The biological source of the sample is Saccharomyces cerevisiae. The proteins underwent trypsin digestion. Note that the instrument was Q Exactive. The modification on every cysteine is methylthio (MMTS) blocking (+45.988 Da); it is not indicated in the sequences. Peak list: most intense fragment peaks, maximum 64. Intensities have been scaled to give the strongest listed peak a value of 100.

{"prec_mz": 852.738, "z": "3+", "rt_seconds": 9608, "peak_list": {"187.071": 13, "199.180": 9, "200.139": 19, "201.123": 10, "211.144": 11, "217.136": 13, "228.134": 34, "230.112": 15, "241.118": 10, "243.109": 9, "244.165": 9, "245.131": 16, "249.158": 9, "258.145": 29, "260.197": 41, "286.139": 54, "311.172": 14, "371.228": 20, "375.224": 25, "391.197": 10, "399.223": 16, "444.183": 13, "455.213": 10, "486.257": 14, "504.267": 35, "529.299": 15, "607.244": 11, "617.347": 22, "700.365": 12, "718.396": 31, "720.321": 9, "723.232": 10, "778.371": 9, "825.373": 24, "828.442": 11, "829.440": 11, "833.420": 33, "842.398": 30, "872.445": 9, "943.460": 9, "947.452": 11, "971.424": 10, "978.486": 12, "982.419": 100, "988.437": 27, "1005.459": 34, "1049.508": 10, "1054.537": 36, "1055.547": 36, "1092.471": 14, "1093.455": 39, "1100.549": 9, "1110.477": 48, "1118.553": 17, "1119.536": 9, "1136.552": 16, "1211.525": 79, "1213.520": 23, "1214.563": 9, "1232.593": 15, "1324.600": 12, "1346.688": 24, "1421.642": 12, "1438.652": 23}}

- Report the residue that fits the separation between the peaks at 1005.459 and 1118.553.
  The gap equals 113.094 and corresponds to leucine or isoleucine (L/I), which has a residue mass of 113.084.

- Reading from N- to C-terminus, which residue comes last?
  K = lysine.

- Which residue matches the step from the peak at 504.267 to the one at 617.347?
  Here the gap is 113.080, a match for leucine or isoleucine (L/I) with its residue mass of 113.084.

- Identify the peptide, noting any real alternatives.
  N[Deamidated]GLLSNNQYINLTQCDTLEDLK, probability 0.95

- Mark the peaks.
  200.139: int(IN-CO); 201.123: int(LS); 228.134: int(IN); 230.112: int(TQ); 243.109: int(NQ); 258.145: a3; 260.197: y2; 286.139: b3; 371.228: a4; 375.224: y3; 391.197: int(YIN); 399.223: b4; 444.183: int(SNNQ); 486.257: b5; 504.267: y4; 617.347: y5; 718.396: y6; 825.373: b8-NH3; 833.420: y7; 842.398: b8; 982.419: y8; 988.437: b9-NH3; 1005.459: b9; 1092.471: y9-H2O; 1093.455: y9-NH3; 1110.477: y9; 1118.553: b10; 1211.525: y10; 1214.563: b11-H2O; 1232.593: b11; 1324.600: y11; 1421.642: y12-NH3; 1438.652: y12

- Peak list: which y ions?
  y2, y3, y4, y5, y6, y7, y8, y9, y10, y11 and y12.

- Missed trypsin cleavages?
  No missed cleavages.